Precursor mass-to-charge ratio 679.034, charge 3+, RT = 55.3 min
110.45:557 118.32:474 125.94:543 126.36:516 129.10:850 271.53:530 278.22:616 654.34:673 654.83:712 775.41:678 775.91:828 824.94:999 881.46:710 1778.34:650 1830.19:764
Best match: SSVIVELTGDGEKIDAFVR
Assignment confidence: uncertain, 60%
Precursor neutral mass: 2034.080 Da
Fragment ions: 654.34 is y12++, 775.41 is y14++, 775.91 is y14++ iso1, 824.94 is y15++, 881.46 is b17++

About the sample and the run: The sample derives from Acididesulfobacillus acetoxydans. Conditions of this sample: strain: DSM 29876; material: cells; medium: anoxic basal medium with glycerol and yeast extract; time: mid-exponential phase; treatment: nitrate as electron acceptor (20 mM nitrate). The digest was prepared with trypsin. Which instrument and fragmentation? Orbitrap Exploris 480 and HCD.